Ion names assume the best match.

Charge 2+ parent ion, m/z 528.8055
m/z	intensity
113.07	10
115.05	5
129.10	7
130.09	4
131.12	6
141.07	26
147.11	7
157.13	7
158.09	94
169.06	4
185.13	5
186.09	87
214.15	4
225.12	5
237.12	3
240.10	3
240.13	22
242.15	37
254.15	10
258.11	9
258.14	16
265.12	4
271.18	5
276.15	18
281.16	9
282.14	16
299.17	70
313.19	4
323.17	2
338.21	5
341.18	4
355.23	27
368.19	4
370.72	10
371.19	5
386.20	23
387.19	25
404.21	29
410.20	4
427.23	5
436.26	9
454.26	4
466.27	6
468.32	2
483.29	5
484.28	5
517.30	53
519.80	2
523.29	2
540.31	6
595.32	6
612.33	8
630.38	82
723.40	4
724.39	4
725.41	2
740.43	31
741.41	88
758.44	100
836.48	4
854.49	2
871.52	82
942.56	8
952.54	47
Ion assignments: 147.11 is y1; 276.15 is y2; 404.21 is y3; 517.30 is y4; 630.38 is y5; 758.44 is y6; 871.52 is y7; 436.26 is y7++; 942.56 is y8; 186.09 is b2; 299.17 is b3; 427.23 is b4; 540.31 is b5; 129.10 is y1-H2O; 130.09 is y1-NH3; 258.14 is y2-H2O; 386.20 is y3-H2O; 387.19 is y3-NH3; 740.43 is y6-H2O; 741.41 is y6-NH3; 370.72 is y6-H2O++; 854.49 is y7-NH3; 169.06 is b2-NH3; 281.16 is b3-H2O; 282.14 is b3-NH3; 410.20 is b4-NH3; 523.29 is b5-NH3; 158.09 is a2; 271.18 is a3; 519.80 is precursor-H2O++; 157.13 is AI-CO internal; 185.13 is AI internal; 214.15 is IQ-CO internal; 240.10 is QE-H2O internal; 242.15 is IQ internal; 258.11 is QE internal; 313.19 is AIQ internal; 355.23 is IQL internal; 371.19 is LQE internal; 468.32 is IQLL internal; 483.29 is QLLQ internal; 484.28 is LLQE internal
Ranking:
- NAIQLLQEK - 99%
Modified residues: none
Elemental formula: C46H81N13O15
Mass error: -1.0 ppm
Backbone bonds with an ion: 8 of 8
Protein: CST complex subunit STN1 (STN1, Q9H668)
Taxon: Homo sapiens
Observed mass: 1055.596 Da
Residues whose order the peaks leave open: none

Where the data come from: Origin (species): Homo sapiens. The digest was prepared with trypsin. Fragmentation method: HCD.